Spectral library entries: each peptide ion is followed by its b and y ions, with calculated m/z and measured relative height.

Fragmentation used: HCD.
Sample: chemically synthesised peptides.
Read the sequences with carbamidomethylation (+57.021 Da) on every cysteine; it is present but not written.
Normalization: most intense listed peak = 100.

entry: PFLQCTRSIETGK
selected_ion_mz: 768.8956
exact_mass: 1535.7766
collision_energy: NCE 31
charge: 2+
peakList:
- [1439.731, 8, "y(12)"]
- [1390.678, 10, "b(12)"]
- [1333.657, 14, "b(11)"]
- [1292.663, 41, "y(11)"]
- [1232.609, 42, "b(10)"]
- [1179.579, 46, "y(10)"]
- [1103.567, 21, "b(9)"]
- [1051.520, 39, "y(9)"]
- [990.483, 7, "b(8)"]
- [903.451, 8, "b(7)"]
- [891.489, 15, "y(8)"]
- [790.442, 7, "y(7)"]
- [720.369, 42, "y(12)²⁺"]
- [695.843, 7, "b(12)²⁺"]
- [667.332, 10, "b(11)²⁺"]
- [646.835, 42, "y(11)²⁺"]
- [646.302, 4, "b(5)"]
- [634.341, 6, "y(6)"]
- [616.808, 19, "b(10)²⁺"]
- [590.293, 10, "y(10)²⁺"]
- [552.287, 6, "b(9)²⁺"]
- [495.745, 6, "b(8)²⁺"]
- [486.271, 13, "b(4)"]
- [434.225, 19, "y(4)"]
- [358.213, 30, "b(3)"]
- [305.182, 71, "y(3)"]
- [245.128, 100, "b(2)"]
- [204.134, 39, "y(2)"]
- [147.113, 22, "y(1)"]

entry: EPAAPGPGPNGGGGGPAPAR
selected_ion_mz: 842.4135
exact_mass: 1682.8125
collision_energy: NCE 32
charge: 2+
peakList:
- [1457.724, 2, "y(18)"]
- [1386.687, 3, "y(17)"]
- [1315.650, 43, "y(16)"]
- [1218.597, 8, "y(15)"]
- [1173.528, 2, "b(15)"]
- [1161.576, 15, "y(14)"]
- [1064.523, 6, "y(13)"]
- [1007.502, 10, "y(12)"]
- [796.406, 9, "y(10)"]
- [739.385, 4, "y(9)"]
- [693.847, 10, "y(17)²⁺"]
- [682.363, 2, "y(8)"]
- [658.329, 100, "y(16)²⁺"]
- [609.802, 15, "y(15)²⁺"]
- [581.292, 37, "y(14)²⁺"]
- [511.299, 2, "y(5)"]
- [504.254, 5, "y(12)²⁺"]
- [369.177, 5, "b(4)"]
- [343.209, 6, "y(3)"]
- [298.140, 6, "b(3)"]
- [227.103, 2, "b(2)"]
- [175.119, 7, "y(1)"]

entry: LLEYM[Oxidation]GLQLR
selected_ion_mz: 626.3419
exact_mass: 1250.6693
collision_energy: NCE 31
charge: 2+
peakList:
- [1138.593, 8, "y(9)"]
- [1025.508, 100, "y(8)"]
- [896.466, 74, "y(7)"]
- [733.403, 44, "y(6)"]
- [666.317, 1, "b(5)"]
- [586.367, 76, "y(5)"]
- [569.800, 8, "y(9)²⁺"]
- [529.346, 8, "y(4)"]
- [519.281, 3, "b(4)"]
- [513.258, 1, "y(8)²⁺"]
- [448.737, 19, "y(7)²⁺"]
- [416.262, 28, "y(3)"]
- [367.205, 9, "y(6)²⁺"]
- [356.218, 21, "b(3)"]
- [288.203, 15, "y(2)"]
- [227.175, 69, "b(2)"]
- [175.119, 14, "y(1)"]

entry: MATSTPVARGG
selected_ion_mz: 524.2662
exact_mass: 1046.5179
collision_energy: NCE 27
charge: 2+
peakList:
- [916.485, 14, "y(10)"]
- [845.448, 45, "y(9)"]
- [744.400, 28, "y(8)"]
- [657.368, 22, "y(7)"]
- [556.320, 100, "y(6)"]
- [492.212, 5, "b(5)"]
- [486.750, 15, "b(10)²⁺"]
- [423.227, 7, "y(9)²⁺"]
- [391.165, 3, "b(4)"]
- [360.199, 3, "y(4)"]
- [329.188, 7, "y(7)²⁺"]
- [304.133, 16, "b(3)"]
- [289.162, 3, "y(3)"]
- [278.664, 5, "y(6)²⁺"]
- [203.085, 23, "b(2)"]

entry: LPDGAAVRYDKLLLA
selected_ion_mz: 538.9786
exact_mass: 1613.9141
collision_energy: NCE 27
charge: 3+
peakList:
- [1299.706, 1, "b(12)"]
- [1186.621, 2, "b(11)"]
- [751.422, 100, "y(14)²⁺"]
- [706.898, 33, "b(13)²⁺"]
- [702.896, 74, "y(13)²⁺"]
- [650.356, 34, "b(12)²⁺"]
- [645.382, 27, "y(12)²⁺"]
- [616.872, 3, "y(11)²⁺"]
- [593.814, 13, "b(11)²⁺"]
- [581.353, 3, "y(10)²⁺"]
- [557.402, 1, "y(5)"]
- [529.767, 1, "b(10)²⁺"]
- [454.230, 1, "b(5)"]
- [326.171, 3, "b(3)"]
- [316.223, 2, "y(3)"]
- [211.144, 10, "b(2)"]
- [203.139, 11, "y(2)"]

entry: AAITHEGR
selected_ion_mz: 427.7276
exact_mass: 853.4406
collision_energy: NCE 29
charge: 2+
peakList:
- [712.374, 37, "y(6)"]
- [599.290, 100, "y(5)"]
- [498.242, 53, "y(4)"]
- [392.209, 31, "y(7)²⁺"]
- [361.183, 17, "y(3)"]
- [356.690, 35, "y(6)²⁺"]
- [300.148, 57, "y(5)²⁺"]
- [256.166, 8, "b(3)"]
- [249.625, 40, "y(4)²⁺"]
- [232.140, 21, "y(2)"]
- [175.119, 55, "y(1)"]
- [143.081, 16, "b(2)"]

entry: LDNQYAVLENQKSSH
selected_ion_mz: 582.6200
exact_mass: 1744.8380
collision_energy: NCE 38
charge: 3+
peakList:
- [1275.633, 9, "y(11)"]
- [1112.569, 21, "y(10)"]
- [1041.532, 23, "y(9)"]
- [942.464, 65, "y(8)"]
- [829.380, 55, "y(7)"]
- [759.371, 3, "y(13)²⁺"]
- [705.320, 4, "b(6)"]
- [700.337, 56, "y(6)"]
- [638.320, 12, "y(11)²⁺"]
- [634.283, 5, "b(5)"]
- [586.294, 15, "y(5)"]
- [556.788, 18, "y(10)²⁺"]
- [521.270, 22, "y(9)²⁺"]
- [471.736, 51, "y(8)²⁺"]
- [471.220, 12, "b(4)"]
- [458.236, 58, "y(4)"]
- [415.194, 15, "y(7)²⁺"]
- [350.672, 13, "y(6)²⁺"]
- [343.161, 21, "b(3)"]
- [330.141, 49, "y(3)"]
- [243.109, 96, "y(2)"]
- [229.118, 48, "b(2)"]
- [156.077, 100, "y(1)"]

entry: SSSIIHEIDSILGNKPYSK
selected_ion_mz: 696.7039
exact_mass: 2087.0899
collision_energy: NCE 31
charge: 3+
peakList:
- [1334.731, 12, "y(12)"]
- [1182.600, 20, "b(11)"]
- [1069.516, 46, "b(10)"]
- [982.484, 15, "b(9)"]
- [906.504, 60, "y(8)"]
- [867.457, 16, "b(8)"]
- [857.462, 14, "y(15)²⁺"]
- [800.920, 60, "y(14)²⁺"]
- [793.420, 100, "y(7)"]
- [754.373, 15, "b(7)"]
- [736.399, 12, "y(6)"]
- [732.391, 14, "y(13)²⁺"]
- [625.330, 19, "b(6)"]
- [622.356, 10, "y(5)"]
- [535.262, 10, "b(10)²⁺"]
- [494.261, 45, "y(4)"]
- [491.746, 7, "b(9)²⁺"]
- [453.756, 48, "y(8)²⁺"]
- [397.214, 13, "y(7)²⁺"]
- [397.208, 13, "y(3)"]
- [368.703, 8, "y(6)²⁺"]
- [234.145, 15, "y(2)"]
- [199.108, 10, "y(3)²⁺"]
- [147.113, 32, "y(1)"]